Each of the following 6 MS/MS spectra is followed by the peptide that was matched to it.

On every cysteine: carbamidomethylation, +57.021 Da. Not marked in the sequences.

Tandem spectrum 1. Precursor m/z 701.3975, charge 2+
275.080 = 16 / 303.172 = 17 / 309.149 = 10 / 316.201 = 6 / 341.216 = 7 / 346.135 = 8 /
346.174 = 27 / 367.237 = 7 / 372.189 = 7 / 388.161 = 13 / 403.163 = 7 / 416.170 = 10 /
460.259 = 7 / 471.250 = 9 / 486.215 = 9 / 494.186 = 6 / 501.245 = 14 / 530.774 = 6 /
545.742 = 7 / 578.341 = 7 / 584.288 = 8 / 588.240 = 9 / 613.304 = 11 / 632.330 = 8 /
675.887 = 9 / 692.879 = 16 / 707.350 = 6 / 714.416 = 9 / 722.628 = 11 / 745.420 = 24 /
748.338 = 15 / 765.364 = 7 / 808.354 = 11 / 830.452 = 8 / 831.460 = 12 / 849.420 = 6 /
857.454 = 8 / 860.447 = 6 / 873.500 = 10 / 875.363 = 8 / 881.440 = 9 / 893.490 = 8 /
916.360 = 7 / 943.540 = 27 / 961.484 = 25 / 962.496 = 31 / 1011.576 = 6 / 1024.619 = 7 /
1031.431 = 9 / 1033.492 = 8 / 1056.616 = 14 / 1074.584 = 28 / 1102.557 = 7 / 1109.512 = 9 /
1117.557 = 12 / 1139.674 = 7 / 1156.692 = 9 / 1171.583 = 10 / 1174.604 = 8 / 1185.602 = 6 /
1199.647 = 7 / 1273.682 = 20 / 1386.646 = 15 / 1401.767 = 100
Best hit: KAQLTDLLSEQR
Confidence: 90%
Bond coverage: 7 of 11; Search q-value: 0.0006; Protein's organism: Mus musculus
Identified fragments:
275.080 = 16 (none) / 303.172 = 17 (y(2)) / 309.149 = 10 (none) / 316.201 = 6 (none) / 341.216 = 7 (none) / 346.135 = 8 (none) /
346.174 = 27 (none) / 367.237 = 7 (none) / 372.189 = 7 (none) / 388.161 = 13 (none) / 403.163 = 7 (none) / 416.170 = 10 (none) /
460.259 = 7 (none) / 471.250 = 9 (none) / 486.215 = 9 (none) / 494.186 = 6 (none) / 501.245 = 14 (y(4)-H2O) / 530.774 = 6 (none) /
545.742 = 7 (none) / 578.341 = 7 (none) / 584.288 = 8 (none) / 588.240 = 9 (none) / 613.304 = 11 (none) / 632.330 = 8 (y(5)) /
675.887 = 9 (none) / 692.879 = 16 (prec-NH3²⁺) / 707.350 = 6 (none) / 714.416 = 9 (none) / 722.628 = 11 (none) / 745.420 = 24 (y(6)) /
748.338 = 15 (none) / 765.364 = 7 (none) / 808.354 = 11 (none) / 830.452 = 8 (none) / 831.460 = 12 (none) / 849.420 = 6 (none) /
857.454 = 8 (none) / 860.447 = 6 (y(7)) / 873.500 = 10 (none) / 875.363 = 8 (none) / 881.440 = 9 (none) / 893.490 = 8 (none) /
916.360 = 7 (none) / 943.540 = 27 (none) / 961.484 = 25 (y(8)) / 962.496 = 31 (none) / 1011.576 = 6 (none) / 1024.619 = 7 (none) /
1031.431 = 9 (none) / 1033.492 = 8 (none) / 1056.616 = 14 (none) / 1074.584 = 28 (y(9)) / 1102.557 = 7 (none) / 1109.512 = 9 (none) /
1117.557 = 12 (none) / 1139.674 = 7 (none) / 1156.692 = 9 (none) / 1171.583 = 10 (none) / 1174.604 = 8 (none) / 1185.602 = 6 (y(10)-NH3) /
1199.647 = 7 (none) / 1273.682 = 20 (y(11)) / 1386.646 = 15 (none) / 1401.767 = 100 (prec)

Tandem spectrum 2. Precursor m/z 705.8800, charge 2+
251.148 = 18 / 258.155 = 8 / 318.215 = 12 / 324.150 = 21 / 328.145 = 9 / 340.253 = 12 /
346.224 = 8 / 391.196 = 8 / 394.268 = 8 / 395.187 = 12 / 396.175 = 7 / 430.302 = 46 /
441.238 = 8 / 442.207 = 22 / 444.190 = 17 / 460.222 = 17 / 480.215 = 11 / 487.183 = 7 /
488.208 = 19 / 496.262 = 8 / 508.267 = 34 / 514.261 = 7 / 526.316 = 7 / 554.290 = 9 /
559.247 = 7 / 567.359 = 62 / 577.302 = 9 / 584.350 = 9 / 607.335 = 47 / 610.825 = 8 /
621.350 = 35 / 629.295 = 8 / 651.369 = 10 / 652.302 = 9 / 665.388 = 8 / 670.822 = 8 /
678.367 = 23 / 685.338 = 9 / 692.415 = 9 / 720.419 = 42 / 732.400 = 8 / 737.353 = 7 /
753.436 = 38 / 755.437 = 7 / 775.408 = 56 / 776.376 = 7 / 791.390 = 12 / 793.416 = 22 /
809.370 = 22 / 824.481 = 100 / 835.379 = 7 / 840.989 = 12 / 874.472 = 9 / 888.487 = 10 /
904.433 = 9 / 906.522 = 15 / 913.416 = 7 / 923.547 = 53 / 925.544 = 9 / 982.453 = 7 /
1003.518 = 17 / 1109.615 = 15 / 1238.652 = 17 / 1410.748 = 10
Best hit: TAEWVAWHLLGK
Confidence: 99%
Bond coverage: 7 of 11; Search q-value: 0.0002; Protein's organism: Mus musculus
Identified fragments:
251.148 = 18 (none) / 258.155 = 8 (none) / 318.215 = 12 (none) / 324.150 = 21 (none) / 328.145 = 9 (none) / 340.253 = 12 (none) /
346.224 = 8 (none) / 391.196 = 8 (none) / 394.268 = 8 (none) / 395.187 = 12 (none) / 396.175 = 7 (none) / 430.302 = 46 (y(4)) /
441.238 = 8 (none) / 442.207 = 22 (none) / 444.190 = 17 (none) / 460.222 = 17 (none) / 480.215 = 11 (none) / 487.183 = 7 (none) /
488.208 = 19 (b(4)) / 496.262 = 8 (none) / 508.267 = 34 (AWHL internal) / 514.261 = 7 (none) / 526.316 = 7 (none) / 554.290 = 9 (none) /
559.247 = 7 (none) / 567.359 = 62 (y(5)) / 577.302 = 9 (none) / 584.350 = 9 (none) / 607.335 = 47 (none) / 610.825 = 8 (y(10)-H2O²⁺) /
621.350 = 35 (none) / 629.295 = 8 (none) / 651.369 = 10 (none) / 652.302 = 9 (none) / 665.388 = 8 (none) / 670.822 = 8 (none) /
678.367 = 23 (none) / 685.338 = 9 (none) / 692.415 = 9 (none) / 720.419 = 42 (none) / 732.400 = 8 (none) / 737.353 = 7 (none) /
753.436 = 38 (y(6)) / 755.437 = 7 (none) / 775.408 = 56 (none) / 776.376 = 7 (none) / 791.390 = 12 (none) / 793.416 = 22 (none) /
809.370 = 22 (none) / 824.481 = 100 (y(7)) / 835.379 = 7 (none) / 840.989 = 12 (none) / 874.472 = 9 (none) / 888.487 = 10 (none) /
904.433 = 9 (none) / 906.522 = 15 (y(8)-NH3) / 913.416 = 7 (none) / 923.547 = 53 (y(8)) / 925.544 = 9 (none) / 982.453 = 7 (none) /
1003.518 = 17 (none) / 1109.615 = 15 (y(9)) / 1238.652 = 17 (y(10)) / 1410.748 = 10 (prec)

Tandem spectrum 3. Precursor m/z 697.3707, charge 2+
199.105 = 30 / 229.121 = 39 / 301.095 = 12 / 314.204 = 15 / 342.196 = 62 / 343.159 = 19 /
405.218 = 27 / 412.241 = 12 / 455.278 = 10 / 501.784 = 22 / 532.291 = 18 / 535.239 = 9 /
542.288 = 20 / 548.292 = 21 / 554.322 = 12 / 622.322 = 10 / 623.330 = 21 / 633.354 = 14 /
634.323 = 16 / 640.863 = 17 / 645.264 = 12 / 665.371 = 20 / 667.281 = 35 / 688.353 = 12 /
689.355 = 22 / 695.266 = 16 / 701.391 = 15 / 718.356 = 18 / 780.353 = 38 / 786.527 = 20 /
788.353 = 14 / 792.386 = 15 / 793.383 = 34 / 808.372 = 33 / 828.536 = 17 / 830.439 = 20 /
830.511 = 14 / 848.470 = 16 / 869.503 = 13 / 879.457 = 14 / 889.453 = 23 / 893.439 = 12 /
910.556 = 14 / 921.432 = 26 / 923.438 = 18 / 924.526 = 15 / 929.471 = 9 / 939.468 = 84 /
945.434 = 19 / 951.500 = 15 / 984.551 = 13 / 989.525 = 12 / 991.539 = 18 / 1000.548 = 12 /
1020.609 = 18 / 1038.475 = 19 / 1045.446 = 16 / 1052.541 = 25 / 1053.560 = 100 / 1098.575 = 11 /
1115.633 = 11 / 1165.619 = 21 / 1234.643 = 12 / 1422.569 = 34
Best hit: DLLIFRACCLL
Confidence: 99%
Bond coverage: 5 of 10; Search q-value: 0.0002; Protein's organism: Mus musculus
Identified fragments:
199.105 = 30 (none) / 229.121 = 39 (b(2)) / 301.095 = 12 (none) / 314.204 = 15 (a(3)) / 342.196 = 62 (b(3)) / 343.159 = 19 (none) /
405.218 = 27 (y(3)) / 412.241 = 12 (none) / 455.278 = 10 (b(4)) / 501.784 = 22 (none) / 532.291 = 18 (none) / 535.239 = 9 (none) /
542.288 = 20 (none) / 548.292 = 21 (none) / 554.322 = 12 (none) / 622.322 = 10 (none) / 623.330 = 21 (none) / 633.354 = 14 (none) /
634.323 = 16 (none) / 640.863 = 17 (none) / 645.264 = 12 (none) / 665.371 = 20 (none) / 667.281 = 35 (none) / 688.353 = 12 (prec-H2O²⁺) /
689.355 = 22 (none) / 695.266 = 16 (none) / 701.391 = 15 (none) / 718.356 = 18 (none) / 780.353 = 38 (none) / 786.527 = 20 (none) /
788.353 = 14 (none) / 792.386 = 15 (y(6)) / 793.383 = 34 (none) / 808.372 = 33 (none) / 828.536 = 17 (none) / 830.439 = 20 (none) /
830.511 = 14 (none) / 848.470 = 16 (none) / 869.503 = 13 (none) / 879.457 = 14 (none) / 889.453 = 23 (none) / 893.439 = 12 (none) /
910.556 = 14 (none) / 921.432 = 26 (none) / 923.438 = 18 (none) / 924.526 = 15 (none) / 929.471 = 9 (none) / 939.468 = 84 (y(7)) /
945.434 = 19 (none) / 951.500 = 15 (none) / 984.551 = 13 (none) / 989.525 = 12 (b(8)) / 991.539 = 18 (none) / 1000.548 = 12 (none) /
1020.609 = 18 (none) / 1038.475 = 19 (none) / 1045.446 = 16 (none) / 1052.541 = 25 (y(8)) / 1053.560 = 100 (none) / 1098.575 = 11 (none) /
1115.633 = 11 (none) / 1165.619 = 21 (y(9)) / 1234.643 = 12 (none) / 1422.569 = 34 (none)

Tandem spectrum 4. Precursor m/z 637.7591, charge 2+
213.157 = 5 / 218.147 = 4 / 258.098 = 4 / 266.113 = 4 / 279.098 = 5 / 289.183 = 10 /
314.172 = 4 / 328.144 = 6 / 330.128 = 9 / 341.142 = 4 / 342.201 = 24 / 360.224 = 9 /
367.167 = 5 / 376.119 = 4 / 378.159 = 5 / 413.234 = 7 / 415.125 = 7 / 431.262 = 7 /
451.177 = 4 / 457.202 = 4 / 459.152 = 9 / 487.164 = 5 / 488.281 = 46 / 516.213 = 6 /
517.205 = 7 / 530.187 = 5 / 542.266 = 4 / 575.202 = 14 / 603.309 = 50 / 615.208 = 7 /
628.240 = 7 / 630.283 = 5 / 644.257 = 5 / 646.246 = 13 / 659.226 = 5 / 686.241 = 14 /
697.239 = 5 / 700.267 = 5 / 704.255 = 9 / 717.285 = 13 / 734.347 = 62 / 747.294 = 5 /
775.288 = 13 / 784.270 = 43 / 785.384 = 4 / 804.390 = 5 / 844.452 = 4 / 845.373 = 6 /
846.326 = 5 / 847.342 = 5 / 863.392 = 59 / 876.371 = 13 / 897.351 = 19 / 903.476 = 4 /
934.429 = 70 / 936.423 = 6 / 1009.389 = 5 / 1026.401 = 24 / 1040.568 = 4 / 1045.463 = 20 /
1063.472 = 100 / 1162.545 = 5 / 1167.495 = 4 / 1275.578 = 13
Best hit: TFEISCCSDR
Confidence: 90%
Bond coverage: 4 of 9; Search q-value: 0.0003; Protein's organism: Mus musculus
Identified fragments:
213.157 = 5 (none) / 218.147 = 4 (none) / 258.098 = 4 (none) / 266.113 = 4 (none) / 279.098 = 5 (none) / 289.183 = 10 (none) /
314.172 = 4 (none) / 328.144 = 6 (none) / 330.128 = 9 (none) / 341.142 = 4 (none) / 342.201 = 24 (none) / 360.224 = 9 (none) /
367.167 = 5 (none) / 376.119 = 4 (none) / 378.159 = 5 (b(3)) / 413.234 = 7 (none) / 415.125 = 7 (none) / 431.262 = 7 (none) /
451.177 = 4 (none) / 457.202 = 4 (none) / 459.152 = 9 (none) / 487.164 = 5 (none) / 488.281 = 46 (none) / 516.213 = 6 (none) /
517.205 = 7 (none) / 530.187 = 5 (none) / 542.266 = 4 (none) / 575.202 = 14 (none) / 603.309 = 50 (none) / 615.208 = 7 (none) /
628.240 = 7 (none) / 630.283 = 5 (none) / 644.257 = 5 (none) / 646.246 = 13 (none) / 659.226 = 5 (none) / 686.241 = 14 (none) /
697.239 = 5 (y(5)) / 700.267 = 5 (none) / 704.255 = 9 (none) / 717.285 = 13 (none) / 734.347 = 62 (none) / 747.294 = 5 (none) /
775.288 = 13 (none) / 784.270 = 43 (y(6)) / 785.384 = 4 (none) / 804.390 = 5 (none) / 844.452 = 4 (none) / 845.373 = 6 (none) /
846.326 = 5 (none) / 847.342 = 5 (none) / 863.392 = 59 (none) / 876.371 = 13 (none) / 897.351 = 19 (y(7)) / 903.476 = 4 (none) /
934.429 = 70 (none) / 936.423 = 6 (none) / 1009.389 = 5 (none) / 1026.401 = 24 (y(8)) / 1040.568 = 4 (none) / 1045.463 = 20 (none) /
1063.472 = 100 (none) / 1162.545 = 5 (none) / 1167.495 = 4 (none) / 1275.578 = 13 (none)

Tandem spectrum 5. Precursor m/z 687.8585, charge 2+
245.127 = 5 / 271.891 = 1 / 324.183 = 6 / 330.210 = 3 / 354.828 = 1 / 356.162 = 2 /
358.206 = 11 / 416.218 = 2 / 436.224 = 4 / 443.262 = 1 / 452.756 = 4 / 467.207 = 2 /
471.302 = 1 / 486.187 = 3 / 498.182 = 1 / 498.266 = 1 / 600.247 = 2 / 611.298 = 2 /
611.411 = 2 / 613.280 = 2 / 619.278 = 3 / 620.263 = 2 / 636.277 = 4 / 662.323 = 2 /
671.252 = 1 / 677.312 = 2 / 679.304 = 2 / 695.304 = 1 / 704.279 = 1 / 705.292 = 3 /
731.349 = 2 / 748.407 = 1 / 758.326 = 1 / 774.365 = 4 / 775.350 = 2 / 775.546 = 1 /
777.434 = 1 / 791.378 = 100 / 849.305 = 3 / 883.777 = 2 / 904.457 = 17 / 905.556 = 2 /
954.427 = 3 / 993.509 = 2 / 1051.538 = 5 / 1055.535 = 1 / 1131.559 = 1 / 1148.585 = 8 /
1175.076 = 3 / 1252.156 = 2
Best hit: (+42.01)-ALPFLPGNSFNR
Confidence: 90%
Bond coverage: 5 of 11; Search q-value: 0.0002; Protein's organism: Mus musculus
Identified fragments:
245.127 = 5 (PF internal) / 271.891 = 1 (none) / 324.183 = 6 (none) / 330.210 = 3 (none) / 354.828 = 1 (none) / 356.162 = 2 (none) /
358.206 = 11 (none) / 416.218 = 2 (none) / 436.224 = 4 (y(3)) / 443.262 = 1 (none) / 452.756 = 4 (none) / 467.207 = 2 (none) /
471.302 = 1 (none) / 486.187 = 3 (none) / 498.182 = 1 (none) / 498.266 = 1 (none) / 600.247 = 2 (none) / 611.298 = 2 (none) /
611.411 = 2 (none) / 613.280 = 2 (none) / 619.278 = 3 (none) / 620.263 = 2 (none) / 636.277 = 4 (none) / 662.323 = 2 (none) /
671.252 = 1 (none) / 677.312 = 2 (y(6)-NH3) / 679.304 = 2 (none) / 695.304 = 1 (none) / 704.279 = 1 (none) / 705.292 = 3 (none) /
731.349 = 2 (none) / 748.407 = 1 (none) / 758.326 = 1 (none) / 774.365 = 4 (y(7)-NH3) / 775.350 = 2 (none) / 775.546 = 1 (none) /
777.434 = 1 (none) / 791.378 = 100 (y(7)) / 849.305 = 3 (none) / 883.777 = 2 (none) / 904.457 = 17 (y(8)) / 905.556 = 2 (none) /
954.427 = 3 (none) / 993.509 = 2 (none) / 1051.538 = 5 (y(9)) / 1055.535 = 1 (none) / 1131.559 = 1 (y(10)-NH3) / 1148.585 = 8 (y(10)) /
1175.076 = 3 (none) / 1252.156 = 2 (none)

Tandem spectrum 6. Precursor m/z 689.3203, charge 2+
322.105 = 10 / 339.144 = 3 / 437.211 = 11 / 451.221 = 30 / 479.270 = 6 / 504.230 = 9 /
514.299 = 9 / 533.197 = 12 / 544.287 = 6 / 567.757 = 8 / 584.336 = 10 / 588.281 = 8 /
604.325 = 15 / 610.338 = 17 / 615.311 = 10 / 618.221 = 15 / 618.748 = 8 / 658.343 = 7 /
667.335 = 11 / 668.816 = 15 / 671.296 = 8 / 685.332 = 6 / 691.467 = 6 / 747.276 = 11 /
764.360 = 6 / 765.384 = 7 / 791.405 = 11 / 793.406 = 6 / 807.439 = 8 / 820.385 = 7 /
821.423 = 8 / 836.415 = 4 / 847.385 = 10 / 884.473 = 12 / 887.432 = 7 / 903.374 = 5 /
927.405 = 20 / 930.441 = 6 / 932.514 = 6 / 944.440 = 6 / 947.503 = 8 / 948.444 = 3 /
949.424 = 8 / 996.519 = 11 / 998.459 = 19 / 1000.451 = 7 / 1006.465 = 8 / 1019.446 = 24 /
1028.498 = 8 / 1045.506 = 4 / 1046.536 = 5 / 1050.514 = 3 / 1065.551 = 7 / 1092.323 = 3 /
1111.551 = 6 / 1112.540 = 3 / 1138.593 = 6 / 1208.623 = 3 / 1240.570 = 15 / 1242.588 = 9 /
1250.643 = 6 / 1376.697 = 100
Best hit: HELAYCLGQMR
Confidence: 99%
Bond coverage: 7 of 10; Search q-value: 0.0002; Protein's organism: Mus musculus
Identified fragments:
322.105 = 10 (none) / 339.144 = 3 (none) / 437.211 = 11 (none) / 451.221 = 30 (b(4)) / 479.270 = 6 (none) / 504.230 = 9 (none) /
514.299 = 9 (none) / 533.197 = 12 (none) / 544.287 = 6 (none) / 567.757 = 8 (none) / 584.336 = 10 (none) / 588.281 = 8 (none) /
604.325 = 15 (y(5)) / 610.338 = 17 (none) / 615.311 = 10 (none) / 618.221 = 15 (none) / 618.748 = 8 (none) / 658.343 = 7 (none) /
667.335 = 11 (none) / 668.816 = 15 (none) / 671.296 = 8 (none) / 685.332 = 6 (none) / 691.467 = 6 (none) / 747.276 = 11 (none) /
764.360 = 6 (y(6)) / 765.384 = 7 (none) / 791.405 = 11 (none) / 793.406 = 6 (none) / 807.439 = 8 (none) / 820.385 = 7 (none) /
821.423 = 8 (none) / 836.415 = 4 (none) / 847.385 = 10 (none) / 884.473 = 12 (none) / 887.432 = 7 (none) / 903.374 = 5 (none) /
927.405 = 20 (y(7)) / 930.441 = 6 (none) / 932.514 = 6 (none) / 944.440 = 6 (b(8)) / 947.503 = 8 (none) / 948.444 = 3 (none) /
949.424 = 8 (none) / 996.519 = 11 (none) / 998.459 = 19 (y(8)) / 1000.451 = 7 (none) / 1006.465 = 8 (none) / 1019.446 = 24 (none) /
1028.498 = 8 (none) / 1045.506 = 4 (none) / 1046.536 = 5 (none) / 1050.514 = 3 (none) / 1065.551 = 7 (none) / 1092.323 = 3 (none) /
1111.551 = 6 (y(9)) / 1112.540 = 3 (none) / 1138.593 = 6 (none) / 1208.623 = 3 (none) / 1240.570 = 15 (y(10)) / 1242.588 = 9 (none) /
1250.643 = 6 (none) / 1376.697 = 100 (none)

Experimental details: The sample under study is from Mus musculus. Digested with trypsin. MS used: timsTOF Pro. The peak lists were processed by MaxQuant, which moves fragments of known charge to their 1+ m/z.